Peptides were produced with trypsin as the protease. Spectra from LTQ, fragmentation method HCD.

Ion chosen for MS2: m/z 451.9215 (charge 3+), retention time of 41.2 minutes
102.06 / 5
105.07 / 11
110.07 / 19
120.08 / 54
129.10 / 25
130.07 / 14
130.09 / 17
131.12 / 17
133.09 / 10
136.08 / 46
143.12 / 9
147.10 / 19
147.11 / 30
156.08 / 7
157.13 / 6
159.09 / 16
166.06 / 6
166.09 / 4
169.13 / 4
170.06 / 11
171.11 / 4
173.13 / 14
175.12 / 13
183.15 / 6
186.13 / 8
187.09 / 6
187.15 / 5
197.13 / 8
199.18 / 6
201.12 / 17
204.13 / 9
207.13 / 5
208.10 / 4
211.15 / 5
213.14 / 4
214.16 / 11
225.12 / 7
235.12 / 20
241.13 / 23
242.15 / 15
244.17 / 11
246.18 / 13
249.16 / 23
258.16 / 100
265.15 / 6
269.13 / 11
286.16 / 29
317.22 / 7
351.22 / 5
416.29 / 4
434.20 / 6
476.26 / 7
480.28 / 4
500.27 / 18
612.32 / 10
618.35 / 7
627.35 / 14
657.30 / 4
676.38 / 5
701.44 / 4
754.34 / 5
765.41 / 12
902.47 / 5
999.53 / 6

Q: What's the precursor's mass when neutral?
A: The calculation (m/z − 1.00728) × 3 returns 1352.743 Da.

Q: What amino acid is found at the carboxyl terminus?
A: Lysine (K)

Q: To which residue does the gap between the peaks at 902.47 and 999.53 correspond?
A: It works out to 97.06, which fits proline (P) (residue mass 97.05).

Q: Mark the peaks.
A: y1 (147.11), y2 (246.18), y3++ (173.13), y4 (416.29), y6 (618.35), y7 (765.41), y8 (902.47), y9 (999.53), y9++ (500.27), b2 (242.15), y1-H2O (129.10), y1-NH3 (130.09), y11-NH3++ (612.32), b2-NH3 (225.12), a2 (214.16), QLPH internal (476.26), imm(H) (110.07), imm(F) (120.08)

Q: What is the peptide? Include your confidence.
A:
1. LQLPHFSDAVVK, 99%